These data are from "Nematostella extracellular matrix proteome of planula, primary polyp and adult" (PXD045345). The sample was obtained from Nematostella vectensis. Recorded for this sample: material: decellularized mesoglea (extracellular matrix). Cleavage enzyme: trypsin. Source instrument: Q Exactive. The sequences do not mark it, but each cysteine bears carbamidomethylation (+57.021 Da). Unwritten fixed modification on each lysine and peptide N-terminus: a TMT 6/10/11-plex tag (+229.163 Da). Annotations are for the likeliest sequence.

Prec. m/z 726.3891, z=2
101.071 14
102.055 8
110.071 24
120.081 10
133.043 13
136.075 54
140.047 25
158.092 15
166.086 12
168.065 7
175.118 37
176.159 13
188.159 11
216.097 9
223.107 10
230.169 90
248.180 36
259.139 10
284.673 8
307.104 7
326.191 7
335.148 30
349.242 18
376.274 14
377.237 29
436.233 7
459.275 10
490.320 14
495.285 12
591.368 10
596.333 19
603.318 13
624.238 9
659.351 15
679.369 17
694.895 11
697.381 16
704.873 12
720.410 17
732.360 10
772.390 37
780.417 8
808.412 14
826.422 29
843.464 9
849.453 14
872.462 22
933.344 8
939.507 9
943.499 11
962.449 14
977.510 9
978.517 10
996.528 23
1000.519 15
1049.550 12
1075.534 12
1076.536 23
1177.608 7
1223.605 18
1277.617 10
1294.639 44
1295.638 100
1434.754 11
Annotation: 175.118 y1 +R, 603.318 y5, 732.360 y6 +E, 962.449 y8 +TE, 1075.534 y9 +L, 377.237 b1 +F, 490.320 b2 +L, 591.368 b3 +T, 720.410 b4 +E, 849.453 b5 +E, 977.510 b6 +Q, 158.092 y1-NH3, 259.139 y2-NH3, 349.242 a1, 101.071 imm Q, 102.055 imm E, 120.081 imm F, 230.169 whole tag, 978.517 b6 iso1
Putative IDs: {"FLTEEQAQTR": "99%"}
Calculated mass: 1450.7619 Da; Precursor mass error: +1.2 ppm; Backbone bonds with an ion: 7 of 9; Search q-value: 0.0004